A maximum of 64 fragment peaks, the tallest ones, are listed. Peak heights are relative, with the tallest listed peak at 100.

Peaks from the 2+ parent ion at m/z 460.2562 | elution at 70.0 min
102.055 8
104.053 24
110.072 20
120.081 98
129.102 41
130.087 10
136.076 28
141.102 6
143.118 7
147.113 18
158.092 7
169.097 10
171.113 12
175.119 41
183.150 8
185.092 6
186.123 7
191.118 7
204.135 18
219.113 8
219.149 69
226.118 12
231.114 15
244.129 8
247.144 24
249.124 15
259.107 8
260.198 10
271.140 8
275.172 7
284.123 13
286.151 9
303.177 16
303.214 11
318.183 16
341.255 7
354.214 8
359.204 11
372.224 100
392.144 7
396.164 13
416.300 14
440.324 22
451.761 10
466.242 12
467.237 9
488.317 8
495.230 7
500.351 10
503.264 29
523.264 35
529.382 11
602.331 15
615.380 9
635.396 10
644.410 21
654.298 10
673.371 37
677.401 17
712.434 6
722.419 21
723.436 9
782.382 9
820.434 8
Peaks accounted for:
372.224  y(4)
120.081  imm. F
219.149  a(2)
129.102  y(1)-H2O
673.371  y(7)
503.264  y(5)
247.144  b(2)
104.053  imm. M
147.113  y(1)
204.135  y(2)
318.183  b(3)
602.331  y(6)
171.113  internal-AV
226.118  internal-PAG
169.097  internal-PA
130.087  y(1)-NH3
820.434  y(8)
219.113  internal-FA
354.214  y(4)-H2O
143.118  internal-AV-CO
275.172  y(3)
186.123  y(2)-H2O
191.118  internal-FA-CO
141.102  internal-PA-CO
Top hit: VFAVMPAGK
Match confidence: almost certain
Chemical formula: C43H70N10O10S; Error: -2.0 ppm; Matched intensity: 53%; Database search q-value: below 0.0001; Source protein: Poly [ADP-ribose] polymerase (DPMN_097140, A0A9D4R635); Position in protein: 166-174; Observed mass: 918.498 Da
Likely interfering peptide: KLVVPADMGYGAR, 3+, precursor 459.58. Ions: y(1) 175.119, y(3) 303.177, b(3) 341.255, b(4) 440.324, y(4) 466.242, y(5) 523.264, b(7) 723.436

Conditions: Species sampled: Dreissena rostriformis bugensis. Experimental condition: material: digestive gland. Proteolysis: trypsin. Instrument of acquisition: Q Exactive HF-X.